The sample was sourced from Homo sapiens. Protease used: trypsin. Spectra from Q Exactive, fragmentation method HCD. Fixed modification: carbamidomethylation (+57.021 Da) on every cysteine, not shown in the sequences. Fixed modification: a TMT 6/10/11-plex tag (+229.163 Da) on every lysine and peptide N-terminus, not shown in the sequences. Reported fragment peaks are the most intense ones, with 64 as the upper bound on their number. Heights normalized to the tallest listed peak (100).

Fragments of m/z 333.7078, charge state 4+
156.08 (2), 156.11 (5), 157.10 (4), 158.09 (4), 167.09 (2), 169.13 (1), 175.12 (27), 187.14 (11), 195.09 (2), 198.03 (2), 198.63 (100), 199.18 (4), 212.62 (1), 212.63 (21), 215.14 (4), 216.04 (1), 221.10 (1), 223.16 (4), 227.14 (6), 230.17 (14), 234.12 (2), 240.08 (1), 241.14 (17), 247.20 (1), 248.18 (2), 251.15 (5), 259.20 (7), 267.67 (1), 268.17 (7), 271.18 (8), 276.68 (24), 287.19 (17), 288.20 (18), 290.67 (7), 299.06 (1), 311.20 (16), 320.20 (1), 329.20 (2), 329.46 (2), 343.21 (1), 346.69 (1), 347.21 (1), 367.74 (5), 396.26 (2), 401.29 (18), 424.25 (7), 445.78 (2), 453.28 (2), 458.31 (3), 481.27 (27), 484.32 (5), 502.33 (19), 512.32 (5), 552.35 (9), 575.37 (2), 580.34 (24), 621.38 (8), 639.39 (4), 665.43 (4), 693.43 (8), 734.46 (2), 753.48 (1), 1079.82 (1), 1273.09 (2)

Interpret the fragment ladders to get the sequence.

The precursor ion at m/z 333.7078 carries charge 4+, so its neutral mass is 1330.802 Da.

Beginning at water plus a proton (19.018), read the y ions from the C-terminus:
y1 175.12: +156.10 = R
y2 288.20: +113.08 = L/I
y3 401.29: +113.09 = L/I
y4 502.33: +101.04 = T
y5 639.39: +137.06 = H
End of the y ladder to MH+: 692.42 = an open gap

Reading the b ions from the N-terminus, with a proton (1.007) as the start:
b1 287.19: +286.18 = G with the terminal +229.16
b2 424.25: +137.06 = H
b3 481.27: +57.02 = G
b4 580.34: +99.07 = V
b5 693.43: +113.09 = L/I

The matched peptide is GHGVLHTLIR, calculated mass 1330.804 Da. The mass differences alone cannot distinguish L from I.

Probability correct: 0.99
Peak identities: 175.12 is y1, 288.20 is y2, 401.29 is y3, 502.33 is y4, 639.39 is y5, 320.20 is y5^2, 287.19 is b1, 424.25 is b2, 212.63 is b2^2, 481.27 is b3, 241.14 is b3^2, 580.34 is b4, 290.67 is b4^2, 693.43 is b5, 347.21 is b5^2, 158.09 is y1-NH3, 271.18 is y2-NH3, 484.32 is y4-H2O, 621.38 is y5-H2O, 311.20 is y5-H2O^2, 734.46 is y6-H2O, 367.74 is y6-H2O^2, 445.78 is y8-H2O^2, 259.20 is a1, 396.26 is a2, 453.28 is a3, 552.35 is a4, 665.43 is a5, 329.20 is prec-H2O^4, 157.10 is internal GV, 167.09 is internal HG-CO, 187.14 is internal TL-CO, 195.09 is internal HG, 215.14 is internal TL, 223.16 is internal LH-CO, 251.15 is internal LH, 230.17 is cleaved tag, 329.46 is prec-H2O^4 13C